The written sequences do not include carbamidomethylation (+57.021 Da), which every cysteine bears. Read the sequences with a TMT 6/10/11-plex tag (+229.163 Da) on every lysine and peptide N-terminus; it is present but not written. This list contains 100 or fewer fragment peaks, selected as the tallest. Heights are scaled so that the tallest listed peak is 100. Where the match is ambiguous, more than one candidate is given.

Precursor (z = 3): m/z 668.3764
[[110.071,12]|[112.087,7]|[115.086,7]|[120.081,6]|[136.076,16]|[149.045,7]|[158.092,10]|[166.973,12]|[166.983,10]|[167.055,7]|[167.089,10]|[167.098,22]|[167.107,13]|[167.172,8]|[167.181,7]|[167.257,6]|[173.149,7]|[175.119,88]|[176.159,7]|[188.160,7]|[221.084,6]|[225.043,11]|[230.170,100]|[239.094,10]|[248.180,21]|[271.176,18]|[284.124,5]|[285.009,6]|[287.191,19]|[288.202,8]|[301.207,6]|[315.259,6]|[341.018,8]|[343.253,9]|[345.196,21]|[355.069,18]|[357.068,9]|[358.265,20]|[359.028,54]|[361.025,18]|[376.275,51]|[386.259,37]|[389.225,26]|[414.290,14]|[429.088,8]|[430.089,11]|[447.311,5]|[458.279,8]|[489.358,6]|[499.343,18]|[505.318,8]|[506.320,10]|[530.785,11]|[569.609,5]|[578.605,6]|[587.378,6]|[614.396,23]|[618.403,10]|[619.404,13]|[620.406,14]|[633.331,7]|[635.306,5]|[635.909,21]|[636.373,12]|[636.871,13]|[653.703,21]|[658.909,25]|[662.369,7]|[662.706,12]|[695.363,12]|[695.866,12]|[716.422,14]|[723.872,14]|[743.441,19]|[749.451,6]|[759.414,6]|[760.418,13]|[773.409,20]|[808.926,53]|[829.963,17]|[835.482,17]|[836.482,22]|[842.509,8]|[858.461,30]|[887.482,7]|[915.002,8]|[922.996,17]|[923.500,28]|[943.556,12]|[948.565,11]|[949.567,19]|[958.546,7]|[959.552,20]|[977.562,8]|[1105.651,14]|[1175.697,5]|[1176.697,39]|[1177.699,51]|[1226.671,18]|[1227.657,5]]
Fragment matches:
  175.119 y1+
  288.202 y2+
  614.396 y6+
  743.441 y7+
  842.509 y8+
  943.556 y9+
  1226.671 y12+
  829.963 y15++
  345.196 b1+
  458.279 b2+
  389.225 b4++
  530.785 b7++
  695.363 b10++
  723.872 b11++
  773.409 b12++
  808.926 b13++
  858.461 b14++
  915.002 b15++
  158.092 y1-NH3+
  271.176 y2-NH3+
  760.418 b4-NH3+
  662.369 parent-H2O+++
  284.124 internal-PGE
  112.087 immonium R-NH3
  136.076 immonium Y
  230.170 intact tag
  662.706 parent-H2O+++ isotope
  695.866 b10++ isotope
Candidate: DIYRPGETVEGVAVLR (0.99)
Modified residues: only the fixed ones | Monoisotopic mass: 2002.1050 Da | Observed mass: 2002.107 Da | Order taken from the database: Y3-R4, P5-E7

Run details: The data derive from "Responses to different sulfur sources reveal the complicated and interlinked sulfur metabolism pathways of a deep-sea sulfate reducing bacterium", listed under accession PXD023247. The specimen is from Oceanidesulfovibrio marinus. Sample details: run type: fraction series; strain: CS1; material: cells. The proteins were cleaved with trypsin. MS/MS on Q Exactive Plus, fragmentation by HCD.